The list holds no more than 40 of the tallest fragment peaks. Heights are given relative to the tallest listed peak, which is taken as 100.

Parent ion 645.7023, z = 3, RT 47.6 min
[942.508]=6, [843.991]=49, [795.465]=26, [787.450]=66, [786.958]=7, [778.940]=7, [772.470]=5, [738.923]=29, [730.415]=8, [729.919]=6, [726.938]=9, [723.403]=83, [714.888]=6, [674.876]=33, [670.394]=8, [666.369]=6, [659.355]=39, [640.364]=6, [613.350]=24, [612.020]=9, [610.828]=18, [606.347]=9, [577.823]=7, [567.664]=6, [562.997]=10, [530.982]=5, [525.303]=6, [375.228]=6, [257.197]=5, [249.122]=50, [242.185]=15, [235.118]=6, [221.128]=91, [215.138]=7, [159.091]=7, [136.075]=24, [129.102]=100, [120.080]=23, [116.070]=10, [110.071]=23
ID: TFLKKYLYEIARRHP 0.99
Theoretical neutral mass: 1934.0890 Da
Matched intensity: 62%
Backbone bonds with an ion: 8 of 14
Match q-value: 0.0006
Source protein: Albumin (ALB, P02768)
Residues: 157-171
Observed mass: 1934.085 Da
Ions assigned: 110.071 (imm(H)), 116.070 (y1), 120.080 (imm(F)), 136.075 (imm(Y)), 221.128 (a2), 235.118 (y2-H2O), 242.185 (LK internal), 249.122 (b2), 257.197 (KK internal), 375.228 (y6^2+), 525.303 (y12^3+), 562.997 (y13^3+), 577.823 (y9^2+), 612.020 (y14^3+), 659.355 (y10^2+), 714.888 (y11-NH3^2+), 723.403 (y11^2+), 778.940 (y12-NH3^2+), 787.450 (y12^2+), 843.991 (y13^2+)

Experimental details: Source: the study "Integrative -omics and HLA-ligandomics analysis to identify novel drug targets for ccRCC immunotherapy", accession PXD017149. Sampled organism(s): Homo sapiens. Conditions of this sample: material: tumor tissue; clinical group: clear cell renal cell carcinoma; extract: HLA class II peptides (Tü39 and L243 immunoprecipitation). Sample preparation did not include digestion with a protease. How were the spectra acquired? On LTQ Orbitrap, using HCD.